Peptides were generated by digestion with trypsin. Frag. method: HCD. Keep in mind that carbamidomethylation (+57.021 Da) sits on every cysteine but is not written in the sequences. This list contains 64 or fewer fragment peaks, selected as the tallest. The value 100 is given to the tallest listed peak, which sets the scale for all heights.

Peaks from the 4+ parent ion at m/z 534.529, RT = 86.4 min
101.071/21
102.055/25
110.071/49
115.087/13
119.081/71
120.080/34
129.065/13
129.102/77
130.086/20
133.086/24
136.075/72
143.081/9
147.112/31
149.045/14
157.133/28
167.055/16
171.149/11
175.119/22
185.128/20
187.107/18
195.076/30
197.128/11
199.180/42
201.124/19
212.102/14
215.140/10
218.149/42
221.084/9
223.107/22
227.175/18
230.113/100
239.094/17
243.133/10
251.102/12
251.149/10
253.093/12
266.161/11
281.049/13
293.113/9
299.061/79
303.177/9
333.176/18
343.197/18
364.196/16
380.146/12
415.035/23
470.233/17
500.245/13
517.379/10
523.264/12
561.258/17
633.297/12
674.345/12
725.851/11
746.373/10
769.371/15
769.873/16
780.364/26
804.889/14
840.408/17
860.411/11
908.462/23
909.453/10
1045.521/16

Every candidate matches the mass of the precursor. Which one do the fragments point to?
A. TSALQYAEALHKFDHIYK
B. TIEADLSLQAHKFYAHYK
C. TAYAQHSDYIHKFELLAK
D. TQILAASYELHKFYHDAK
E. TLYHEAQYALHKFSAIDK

TQILAASYELHKFYHDAK, listed as D. The counts of b and y ions that match are 1 for A, 2 for B, 2 for C, 15 for D and 2 for E.

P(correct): 99%
Fragment annotation: Imm-Q at 101.071, Imm-E at 102.055, Imm-H at 110.071, internal-AA-CO at 115.087, Imm-F at 120.080, y1-H2O+ at 129.102, y1-NH3+ at 130.086, Imm-Y at 136.075, internal-AA at 143.081, y1+ at 147.112, internal-LA-CO at 157.133, internal-LA at 185.128, internal-IL-CO at 199.180, y2-NH3+ at 201.124, b2-H2O+ at 212.102, internal-EL-CO at 215.140, y2+ at 218.149, internal-SY-CO at 223.107, internal-IL at 227.175, b2+ at 230.113, internal-EL at 243.133, internal-SY at 251.102, internal-LH at 251.149, internal-HD at 253.093, internal-HK at 266.161, internal-YE at 293.113, y3+ at 333.176, b3+ at 343.197, internal-SYE at 380.146, y4+ at 470.233, y8++ at 523.264, y5+ at 633.297, y11++ at 725.851, y12++ at 769.371, y12++ iso1 at 769.873, y6+ at 780.364, y13++ at 804.889, y14++ at 840.408, y7+ at 908.462, y8+ at 1045.521